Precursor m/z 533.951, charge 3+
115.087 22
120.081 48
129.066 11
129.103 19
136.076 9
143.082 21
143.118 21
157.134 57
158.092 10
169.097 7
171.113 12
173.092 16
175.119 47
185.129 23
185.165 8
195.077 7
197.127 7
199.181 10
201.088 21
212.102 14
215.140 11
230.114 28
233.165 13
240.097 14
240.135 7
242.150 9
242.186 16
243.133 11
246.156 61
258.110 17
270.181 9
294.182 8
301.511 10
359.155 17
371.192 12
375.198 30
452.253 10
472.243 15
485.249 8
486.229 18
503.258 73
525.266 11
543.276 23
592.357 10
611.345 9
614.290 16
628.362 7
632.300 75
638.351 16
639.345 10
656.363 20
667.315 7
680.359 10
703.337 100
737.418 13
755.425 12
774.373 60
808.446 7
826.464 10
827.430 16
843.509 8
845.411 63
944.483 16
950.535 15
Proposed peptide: ALTQELVAAAEQEAR (near certain)
Monoisotopic mass: 1598.8264 Da | Share of listed intensity explained: 80% | Cleavages seen: 11 of 14 | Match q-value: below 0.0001 | Neutral mass: 1598.831 Da | Stretches of unproven order: A1-L2, T3-E5
Labelled peaks:
y1+ 175.12
y2+ 246.16
y3+ 375.20
y4+ 503.26
y5+ 632.30
y6+ 703.34
y7+ 774.37
y8+ 845.41
y9+ 944.48
b2+ 185.13
b5+ 543.28
b6+ 656.36
b7+ 755.43
b8+ 826.46
y1-NH3+ 158.09
y4-H2O+ 485.25
y4-NH3+ 486.23
y5-H2O+ 614.29
b5-H2O+ 525.27
b6-H2O+ 638.35
b7-H2O+ 737.42
b10-H2O+ 950.54
a2+ 157.13
a6+ 628.36
internal AA-CO 115.09
internal AA 143.08
internal VA-CO 143.12
internal VA 171.11
internal AE-CO 173.09
internal LT-H2O 197.13
internal AE 201.09
internal TQ-H2O 212.10
internal LT 215.14
internal TQ 230.11
internal QE-H2O 240.10
internal VAA 242.15
internal EL 243.13
internal QE 258.11
internal TQE 359.16
internal QEL 371.19
internal LTQE 472.24

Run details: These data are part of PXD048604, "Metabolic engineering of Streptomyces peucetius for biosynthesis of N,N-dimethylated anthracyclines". The sample was obtained from Streptomyces peucetius subsp. caesius. Digestion protease: trypsin. Fragment spectra were generated by HCD and measured on Q Exactive HF.